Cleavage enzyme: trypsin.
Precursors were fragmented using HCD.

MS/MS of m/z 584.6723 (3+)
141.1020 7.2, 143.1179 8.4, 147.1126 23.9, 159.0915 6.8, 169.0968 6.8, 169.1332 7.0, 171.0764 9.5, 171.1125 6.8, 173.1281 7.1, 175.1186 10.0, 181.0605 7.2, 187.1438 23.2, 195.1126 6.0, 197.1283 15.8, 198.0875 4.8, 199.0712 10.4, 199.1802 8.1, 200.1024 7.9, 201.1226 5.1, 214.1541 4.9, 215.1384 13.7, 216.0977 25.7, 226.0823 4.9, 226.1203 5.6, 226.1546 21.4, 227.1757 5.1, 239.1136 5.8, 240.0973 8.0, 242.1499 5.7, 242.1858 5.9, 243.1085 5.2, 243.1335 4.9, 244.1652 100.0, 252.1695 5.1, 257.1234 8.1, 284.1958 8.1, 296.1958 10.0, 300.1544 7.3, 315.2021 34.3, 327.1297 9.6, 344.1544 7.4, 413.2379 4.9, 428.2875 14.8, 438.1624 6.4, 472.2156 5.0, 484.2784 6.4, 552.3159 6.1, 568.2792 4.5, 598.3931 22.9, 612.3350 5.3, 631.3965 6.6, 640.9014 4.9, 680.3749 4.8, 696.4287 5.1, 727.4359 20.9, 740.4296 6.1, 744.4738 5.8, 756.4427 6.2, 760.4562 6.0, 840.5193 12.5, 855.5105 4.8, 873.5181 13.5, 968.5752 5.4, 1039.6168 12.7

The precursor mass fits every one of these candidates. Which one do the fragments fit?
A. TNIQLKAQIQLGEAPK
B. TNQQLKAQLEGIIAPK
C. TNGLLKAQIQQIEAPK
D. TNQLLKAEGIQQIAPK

B (TNQQLKAQLEGIIAPK).

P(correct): 0.99
What each peak is:
AP-CO internal: 141.1020
GI-CO internal: 143.1179
y1: 147.1126
AP internal: 169.0968
GI internal: 171.1125
b2-H2O: 198.0875
b2-NH3: 199.0712
II-CO internal: 199.1802
AQ internal: 200.1024
QL-CO internal: 214.1541
LE-CO internal: 215.1384
b2: 216.0977
y2-H2O: 226.1546
II internal: 227.1757
QL internal: 242.1499
LK internal: 242.1858
NQ internal: 243.1085
LE internal: 243.1335
y2: 244.1652
QQ internal: 257.1234
GII internal: 284.1958
LEG internal: 300.1544
y3: 315.2021
b3-NH3: 327.1297
b3: 344.1544
LEGI internal: 413.2379
y4: 428.2875
b4: 472.2156
y6: 598.3931
y12++: 640.9014
y7: 727.4359
y8: 840.5193
y9: 968.5752
y10: 1039.6168